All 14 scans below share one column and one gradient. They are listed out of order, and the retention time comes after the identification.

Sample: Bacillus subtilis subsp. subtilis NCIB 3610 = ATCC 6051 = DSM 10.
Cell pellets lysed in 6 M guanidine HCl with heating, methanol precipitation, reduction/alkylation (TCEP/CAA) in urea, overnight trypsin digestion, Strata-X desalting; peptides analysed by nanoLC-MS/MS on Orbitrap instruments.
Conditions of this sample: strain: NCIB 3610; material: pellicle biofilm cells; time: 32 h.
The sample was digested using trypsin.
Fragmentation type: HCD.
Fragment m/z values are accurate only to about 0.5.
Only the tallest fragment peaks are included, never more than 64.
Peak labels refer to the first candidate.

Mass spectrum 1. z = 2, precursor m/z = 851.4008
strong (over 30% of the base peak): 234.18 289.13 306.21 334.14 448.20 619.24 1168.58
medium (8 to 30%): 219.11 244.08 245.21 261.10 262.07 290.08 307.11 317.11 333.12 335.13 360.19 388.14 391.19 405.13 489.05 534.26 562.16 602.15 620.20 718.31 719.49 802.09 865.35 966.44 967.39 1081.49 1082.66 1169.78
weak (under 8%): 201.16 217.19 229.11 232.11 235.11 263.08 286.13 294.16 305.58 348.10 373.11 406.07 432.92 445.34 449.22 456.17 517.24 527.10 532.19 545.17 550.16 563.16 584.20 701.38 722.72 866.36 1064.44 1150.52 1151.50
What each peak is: 294.16 -> y2; 306.21 -> a2; 317.11 -> b2-NH3; 334.14 -> b2; 373.11 -> y3-H2O; 388.14 -> b3-NH3; 391.19 -> y3; 405.13 -> b3; 406.07 -> b3 iso1; 448.20 -> y4; 449.22 -> y4 iso1; 532.19 -> y10-H2O²⁺; 534.26 -> b4; 545.17 -> y5-NH3; 562.16 -> y5; 563.16 -> y5 iso1; 602.15 -> y6-NH3; 619.24 -> y6; 620.20 -> y6 iso1; 701.38 -> y7-NH3; 718.31 -> y7; 719.49 -> y7 iso1; 865.35 -> y8; 866.36 -> y8 iso1; 966.44 -> y9; 967.39 -> y9 iso1; 1064.44 -> y10-NH3; 1081.49 -> y10; 1082.66 -> y10 iso1; 1150.52 -> y11-H2O; 1151.50 -> y11-NH3; 1168.58 -> y11
Potential peptides: {"WFAESDTFVGNGPFK": 0.99}
RT: 50.5 min

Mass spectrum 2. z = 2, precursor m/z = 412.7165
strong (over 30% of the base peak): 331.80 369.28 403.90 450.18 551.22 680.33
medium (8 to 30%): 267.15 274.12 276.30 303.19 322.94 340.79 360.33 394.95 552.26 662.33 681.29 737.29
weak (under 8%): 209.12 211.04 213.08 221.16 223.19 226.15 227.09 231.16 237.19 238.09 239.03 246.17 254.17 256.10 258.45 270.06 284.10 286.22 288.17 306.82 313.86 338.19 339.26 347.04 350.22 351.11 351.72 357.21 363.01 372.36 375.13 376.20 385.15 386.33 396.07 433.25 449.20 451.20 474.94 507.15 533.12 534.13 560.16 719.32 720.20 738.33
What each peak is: 246.17 -> a3; 256.10 -> b3-H2O; 267.15 -> y4-H2O²⁺; 274.12 -> b3; 276.30 -> y4²⁺; 303.19 -> y2; 331.80 -> y5-H2O²⁺; 340.79 -> y5²⁺; 360.33 -> y6-H2O²⁺; 369.28 -> y6²⁺; 375.13 -> b4; 376.20 -> b4 iso1; 403.90 -> prec-H2O²⁺; 433.25 -> y3-NH3; 450.18 -> y3; 451.20 -> y3 iso1; 551.22 -> y4; 552.26 -> y4 iso1; 662.33 -> y5-H2O; 680.33 -> y5; 681.29 -> y5 iso1; 719.32 -> y6-H2O; 720.20 -> y6-H2O iso1; 737.29 -> y6; 738.33 -> y6 iso1
Potential peptides: {"SGETFKR": 0.99}
RT: 15.2 min

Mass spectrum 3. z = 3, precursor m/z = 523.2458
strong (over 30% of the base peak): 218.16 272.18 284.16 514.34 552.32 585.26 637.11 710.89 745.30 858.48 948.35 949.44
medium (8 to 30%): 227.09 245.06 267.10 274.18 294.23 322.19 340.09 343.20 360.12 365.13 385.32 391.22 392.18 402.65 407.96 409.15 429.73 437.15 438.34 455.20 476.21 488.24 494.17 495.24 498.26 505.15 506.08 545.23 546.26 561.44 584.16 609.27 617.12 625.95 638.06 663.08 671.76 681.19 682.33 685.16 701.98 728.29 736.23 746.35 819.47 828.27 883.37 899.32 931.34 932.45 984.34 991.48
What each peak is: 343.20 -> b6²⁺; 391.22 -> y3; 505.15 -> y4-NH3; 561.44 -> y9²⁺; 584.16 -> b5; 625.95 -> y10²⁺; 637.11 -> y5; 638.06 -> y5 iso1; 685.16 -> b6; 710.89 -> y12²⁺; 736.23 -> y6; 883.37 -> y7; 931.34 -> b8; 984.34 -> y8
Potential peptides: {"FGIEHTFVDMTDR": 0.99}
RT: 41.7 min

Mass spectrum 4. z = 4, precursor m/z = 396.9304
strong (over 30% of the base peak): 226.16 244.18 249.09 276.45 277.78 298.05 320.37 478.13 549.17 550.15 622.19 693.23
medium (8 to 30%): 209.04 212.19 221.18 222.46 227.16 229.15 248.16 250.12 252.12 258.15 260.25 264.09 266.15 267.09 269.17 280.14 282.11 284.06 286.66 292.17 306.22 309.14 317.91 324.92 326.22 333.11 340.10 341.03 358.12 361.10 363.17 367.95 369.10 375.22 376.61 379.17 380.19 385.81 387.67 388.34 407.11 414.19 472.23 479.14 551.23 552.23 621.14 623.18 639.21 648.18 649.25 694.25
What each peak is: 226.16 -> y2-H2O; 244.18 -> y2; 249.09 -> b2-H2O; 267.09 -> b2; 320.37 -> y6²⁺; 358.12 -> y3; 385.81 -> y7²⁺; 414.19 -> b3; 552.23 -> y5; 639.21 -> y6
Potential peptides: {"EHFWNTMSGHNPK": 0.99}
RT: 25.3 min

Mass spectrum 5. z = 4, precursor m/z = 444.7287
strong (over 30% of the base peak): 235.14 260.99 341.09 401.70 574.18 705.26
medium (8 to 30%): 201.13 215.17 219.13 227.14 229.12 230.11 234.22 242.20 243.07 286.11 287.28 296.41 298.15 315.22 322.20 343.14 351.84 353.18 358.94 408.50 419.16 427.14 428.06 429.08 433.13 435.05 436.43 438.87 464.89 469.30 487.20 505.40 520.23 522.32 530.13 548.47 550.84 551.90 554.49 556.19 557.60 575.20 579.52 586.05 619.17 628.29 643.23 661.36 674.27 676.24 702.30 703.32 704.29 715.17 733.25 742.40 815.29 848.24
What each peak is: 234.22 -> y2; 235.14 -> a2; 401.70 -> b11³⁺; 419.16 -> b3; 464.89 -> y8²⁺; 522.32 -> y9²⁺; 550.84 -> y10²⁺; 574.18 -> y5; 575.20 -> y5 iso1; 579.52 -> y11²⁺; 619.17 -> b5; 676.24 -> b6; 702.30 -> y6; 703.32 -> y6 iso1; 733.25 -> b7; 815.29 -> y7 or b15²⁺; 848.24 -> b8
Potential peptides: {"DFREAGGDLIKPNESK": 0.99}
RT: 29.2 min

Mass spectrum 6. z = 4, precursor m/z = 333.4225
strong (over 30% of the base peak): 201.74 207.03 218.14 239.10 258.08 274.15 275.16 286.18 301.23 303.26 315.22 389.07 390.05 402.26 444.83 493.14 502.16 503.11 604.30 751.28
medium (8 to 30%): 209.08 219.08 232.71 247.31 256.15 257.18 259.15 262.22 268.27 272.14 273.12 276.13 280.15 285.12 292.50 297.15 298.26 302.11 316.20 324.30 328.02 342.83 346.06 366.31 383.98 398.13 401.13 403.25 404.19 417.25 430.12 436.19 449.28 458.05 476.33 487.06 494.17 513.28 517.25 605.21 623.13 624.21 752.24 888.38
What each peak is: 207.03 -> a2; 285.12 -> y2-H2O; 303.26 -> y2; 402.26 -> y3; 403.25 -> y3 iso1; 444.83 -> y7²⁺; 513.28 -> y8²⁺; 517.25 -> y4; 604.30 -> y5; 605.21 -> y5 iso1; 751.28 -> y6; 752.24 -> y6 iso1; 888.38 -> y7
Potential peptides: {"YAAHHFSDVRK": 0.99}
RT: 16.5 min

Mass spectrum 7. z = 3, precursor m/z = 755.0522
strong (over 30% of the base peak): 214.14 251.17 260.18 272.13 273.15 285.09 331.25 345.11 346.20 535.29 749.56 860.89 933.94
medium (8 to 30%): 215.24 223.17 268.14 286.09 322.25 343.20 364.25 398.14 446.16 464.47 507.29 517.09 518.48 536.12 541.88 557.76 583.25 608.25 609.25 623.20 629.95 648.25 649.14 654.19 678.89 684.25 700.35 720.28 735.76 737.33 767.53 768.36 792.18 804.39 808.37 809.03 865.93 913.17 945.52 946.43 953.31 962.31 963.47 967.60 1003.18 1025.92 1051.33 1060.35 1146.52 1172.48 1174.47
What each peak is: 214.14 -> b2; 260.18 -> y2; 268.14 -> b3-NH3 or b5²⁺; 285.09 -> b3; 331.25 -> y3; 398.14 -> b4; 446.16 -> y4; 507.29 -> a5; 535.29 -> b5; 536.12 -> b5 iso1; 629.95 -> y11²⁺; 684.25 -> y18³⁺; 808.37 -> y14²⁺; 933.94 -> y16²⁺
Potential peptides: {"NVALHLLEDHAHHC(cam)VADAIK": 0.99}
RT: 35.0 min

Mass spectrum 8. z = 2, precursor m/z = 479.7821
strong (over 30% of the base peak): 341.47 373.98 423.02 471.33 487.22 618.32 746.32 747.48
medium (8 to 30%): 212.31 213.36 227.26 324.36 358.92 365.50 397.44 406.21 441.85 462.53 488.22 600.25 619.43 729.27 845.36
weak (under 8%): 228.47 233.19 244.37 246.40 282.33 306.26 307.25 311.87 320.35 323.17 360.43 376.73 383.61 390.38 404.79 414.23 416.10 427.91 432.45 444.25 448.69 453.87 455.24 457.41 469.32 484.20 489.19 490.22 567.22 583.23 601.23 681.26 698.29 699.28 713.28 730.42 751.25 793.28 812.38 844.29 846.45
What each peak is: 323.17 -> b3-H2O; 324.36 -> b3-NH3; 341.47 -> b3; 360.43 -> y3; 373.98 -> y6²⁺; 600.25 -> y5-H2O; 618.32 -> y5; 619.43 -> y5 iso1; 713.28 -> b6; 746.32 -> y6; 812.38 -> b7; 845.36 -> y7; 846.45 -> y7 iso1
Potential peptides: {"LVKEENVK": 0.99}
RT: 16.1 min

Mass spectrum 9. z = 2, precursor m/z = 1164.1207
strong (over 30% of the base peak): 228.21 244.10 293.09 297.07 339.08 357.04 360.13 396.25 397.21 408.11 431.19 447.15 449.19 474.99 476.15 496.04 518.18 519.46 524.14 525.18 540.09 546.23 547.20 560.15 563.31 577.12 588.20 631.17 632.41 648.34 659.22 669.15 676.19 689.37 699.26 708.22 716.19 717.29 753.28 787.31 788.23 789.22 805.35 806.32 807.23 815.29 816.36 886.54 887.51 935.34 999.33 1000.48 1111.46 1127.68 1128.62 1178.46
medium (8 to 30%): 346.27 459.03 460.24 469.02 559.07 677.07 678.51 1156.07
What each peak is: 346.27 -> y3; 449.19 -> b4; 474.99 -> y4; 476.15 -> y4 iso1; 563.31 -> b5; 588.20 -> y5; 659.22 -> b6-NH3; 676.19 -> b6; 677.07 -> b6 iso1; 716.19 -> y6; 788.23 -> b7-NH3; 805.35 -> b7; 806.32 -> b7 iso1; 815.29 -> y7; 816.36 -> y7 iso1; 886.54 -> y8; 999.33 -> y9; 1127.68 -> y10; 1128.62 -> y10 iso1; 1156.07 -> prec-NH3²⁺
Potential peptides: {"VGYENLEPAQVQLAVQIEQAK": 0.99}
RT: 50.4 min

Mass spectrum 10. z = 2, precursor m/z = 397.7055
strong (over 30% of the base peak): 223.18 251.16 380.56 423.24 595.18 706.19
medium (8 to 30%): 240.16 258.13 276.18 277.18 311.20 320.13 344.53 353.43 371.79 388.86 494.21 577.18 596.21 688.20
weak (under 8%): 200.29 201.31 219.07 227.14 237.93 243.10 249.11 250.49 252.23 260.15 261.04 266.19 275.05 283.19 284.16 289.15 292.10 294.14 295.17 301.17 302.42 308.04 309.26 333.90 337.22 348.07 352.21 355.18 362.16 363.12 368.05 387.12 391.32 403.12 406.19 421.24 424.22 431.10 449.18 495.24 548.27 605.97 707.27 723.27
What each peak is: 258.13 -> y2-H2O; 276.18 -> y2; 283.19 -> b3-H2O; 301.17 -> b3; 355.18 -> b4-NH3; 388.86 -> prec-H2O²⁺; 406.19 -> y3-NH3; 423.24 -> y3; 424.22 -> y3 iso1; 494.21 -> y4; 495.24 -> y4 iso1; 595.18 -> y5; 596.21 -> y5 iso1; 723.27 -> y6
Potential peptides: {"AQTAFEK": 0.99}
RT: 17.9 min

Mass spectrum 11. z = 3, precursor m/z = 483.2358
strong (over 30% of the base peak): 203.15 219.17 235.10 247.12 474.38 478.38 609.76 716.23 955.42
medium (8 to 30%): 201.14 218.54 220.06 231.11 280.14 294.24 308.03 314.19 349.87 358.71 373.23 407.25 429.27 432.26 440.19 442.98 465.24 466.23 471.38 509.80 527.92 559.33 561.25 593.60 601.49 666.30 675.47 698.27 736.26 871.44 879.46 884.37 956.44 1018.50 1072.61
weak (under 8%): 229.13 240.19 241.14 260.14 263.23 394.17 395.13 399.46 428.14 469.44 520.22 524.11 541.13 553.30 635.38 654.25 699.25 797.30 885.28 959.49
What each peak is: 219.17 -> a2; 229.13 -> b2-H2O; 247.12 -> b2; 349.87 -> y6²⁺; 394.17 -> b3; 399.46 -> y7²⁺; 432.26 -> y4; 442.98 -> y8²⁺; 478.38 -> y9²⁺; 527.92 -> y10²⁺; 561.25 -> y5; 593.60 -> b11²⁺; 601.49 -> y11²⁺; 698.27 -> y6; 699.25 -> y6 iso1; 797.30 -> y7; 884.37 -> y8; 885.28 -> y8 iso1; 955.42 -> y9; 956.44 -> y9 iso1
Potential peptides: {"DMFVASVHEGLDK": 0.99}
RT: 36.2 min

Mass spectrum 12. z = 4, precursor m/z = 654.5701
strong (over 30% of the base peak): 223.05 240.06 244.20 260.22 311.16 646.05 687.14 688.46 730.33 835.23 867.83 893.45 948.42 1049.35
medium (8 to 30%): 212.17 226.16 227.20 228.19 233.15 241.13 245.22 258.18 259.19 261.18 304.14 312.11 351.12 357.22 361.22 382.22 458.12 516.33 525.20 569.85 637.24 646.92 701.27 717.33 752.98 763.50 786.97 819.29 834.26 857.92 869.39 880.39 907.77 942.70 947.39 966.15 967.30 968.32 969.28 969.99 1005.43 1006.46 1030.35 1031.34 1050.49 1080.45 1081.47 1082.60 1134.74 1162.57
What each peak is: 226.16 -> y2-H2O; 240.06 -> b2-H2O; 244.20 -> y2; 258.18 -> b2; 311.16 -> b3-H2O; 357.22 -> y3; 687.14 -> b17³⁺; 701.27 -> y17³⁺; 730.33 -> y18³⁺; 786.97 -> y20³⁺; 819.29 -> y14²⁺; 942.70 -> y8; 966.15 -> b16²⁺; 1030.35 -> b17²⁺; 1080.45 -> b18²⁺
Potential peptides: {"EQAVSYWDHYLSGHEQQTVLPK": 0.99}
RT: 42.3 min

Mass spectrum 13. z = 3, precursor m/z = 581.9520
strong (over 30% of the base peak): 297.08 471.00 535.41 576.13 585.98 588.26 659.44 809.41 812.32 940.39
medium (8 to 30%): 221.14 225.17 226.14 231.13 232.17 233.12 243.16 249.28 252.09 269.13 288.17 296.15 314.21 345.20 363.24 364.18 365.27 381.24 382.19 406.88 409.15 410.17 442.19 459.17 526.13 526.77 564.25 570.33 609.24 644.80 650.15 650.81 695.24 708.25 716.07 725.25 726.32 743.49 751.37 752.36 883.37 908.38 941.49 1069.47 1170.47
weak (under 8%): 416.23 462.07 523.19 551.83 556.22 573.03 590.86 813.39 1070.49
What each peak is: 243.16 -> b2; 296.15 -> b3-H2O; 297.08 -> b3-NH3; 314.21 -> b3 or y9³⁺; 345.20 -> y3; 363.24 -> y6²⁺; 406.88 -> y7²⁺; 409.15 -> b4-H2O; 410.17 -> b4-NH3; 442.19 -> y8²⁺ or y4-NH3; 459.17 -> y4; 471.00 -> y9²⁺; 535.41 -> y10²⁺; 556.22 -> b5-H2O; 576.13 -> prec-H2O³⁺; 585.98 -> y11²⁺; 588.26 -> y5; 659.44 -> y12²⁺; 708.25 -> y6-NH3; 716.07 -> y13²⁺; 725.25 -> y6; 726.32 -> y6 iso1; 751.37 -> y14²⁺; 812.32 -> y7; 813.39 -> y7 iso1; 883.37 -> y8; 940.39 -> y9; 941.49 -> y9 iso1; 1069.47 -> y10; 1070.49 -> y10 iso1; 1170.47 -> y11
Potential peptides: {"QNAIFTEGASHENIGR": 0.99}
RT: 29.3 min

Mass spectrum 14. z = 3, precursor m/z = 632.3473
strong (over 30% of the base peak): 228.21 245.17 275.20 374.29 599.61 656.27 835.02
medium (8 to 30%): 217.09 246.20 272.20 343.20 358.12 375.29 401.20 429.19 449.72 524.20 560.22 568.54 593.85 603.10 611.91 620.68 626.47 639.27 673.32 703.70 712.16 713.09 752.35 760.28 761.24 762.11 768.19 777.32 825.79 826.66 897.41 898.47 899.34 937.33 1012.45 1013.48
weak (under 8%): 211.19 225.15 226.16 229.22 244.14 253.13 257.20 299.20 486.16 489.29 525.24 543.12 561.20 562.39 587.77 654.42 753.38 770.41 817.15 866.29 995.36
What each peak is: 211.19 -> b2-NH3; 228.21 -> b2; 245.17 -> y4²⁺; 257.20 -> y2-H2O; 275.20 -> y2; 343.20 -> b3; 374.29 -> y3; 375.29 -> y3 iso1; 449.72 -> y8²⁺; 489.29 -> y4; 560.22 -> y5; 568.54 -> b10²⁺; 599.61 -> y16³⁺; 611.91 -> b11²⁺; 620.68 -> y11²⁺; 626.47 -> prec-H2O³⁺; 656.27 -> b6 or y12²⁺; 673.32 -> y6; 752.35 -> b7-H2O or b14-H2O²⁺; 770.41 -> b7; 897.41 -> y8; 898.47 -> y16²⁺; 1012.45 -> y9
Potential peptides: {"VKDELANIDHSIADVKK": 0.99}
RT: 31.4 min